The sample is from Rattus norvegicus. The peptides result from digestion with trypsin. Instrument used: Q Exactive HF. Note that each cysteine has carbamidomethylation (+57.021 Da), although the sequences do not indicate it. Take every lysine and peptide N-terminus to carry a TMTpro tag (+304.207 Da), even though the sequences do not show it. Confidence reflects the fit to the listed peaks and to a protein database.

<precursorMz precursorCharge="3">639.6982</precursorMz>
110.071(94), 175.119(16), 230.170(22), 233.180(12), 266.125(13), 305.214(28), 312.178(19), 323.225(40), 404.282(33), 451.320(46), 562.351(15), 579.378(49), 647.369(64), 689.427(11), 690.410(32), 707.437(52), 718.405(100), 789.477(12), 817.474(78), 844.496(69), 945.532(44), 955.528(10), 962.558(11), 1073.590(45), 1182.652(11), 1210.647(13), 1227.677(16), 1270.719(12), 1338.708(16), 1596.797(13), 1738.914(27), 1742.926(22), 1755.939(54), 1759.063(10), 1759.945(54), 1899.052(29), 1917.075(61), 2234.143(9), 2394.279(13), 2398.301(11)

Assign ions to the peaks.
718.405,b4
110.071,imm. H
817.474,b5
844.496,y4
647.369,b3
1917.075,parent
707.437,y3
579.378,y2
451.320,y1
1073.590,b7
945.532,b6
404.282,b1
690.410,y3-NH3
305.214,tag ion
1338.708,b9
562.351,y2-NH3
1210.647,b8
266.125,internal-QH
789.477,a5
1270.719,y8
1182.652,y7-NH3
689.427,y3-H2O
955.528,y5-NH3

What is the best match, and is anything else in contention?
VQDAVQQHQQK
Conf.: 0.99

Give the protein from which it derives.
ATPase family AAA domain-containing protein 3A (Atad3a, Q3KRE0), residues 557 to 567.

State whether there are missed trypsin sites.
Missed cleavages: none.

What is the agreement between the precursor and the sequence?
A theoretical m/z of 639.6981 puts the error at +0.1 ppm.

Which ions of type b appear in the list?
b1, b3, b4, b5, b6, b7, b8 and b9.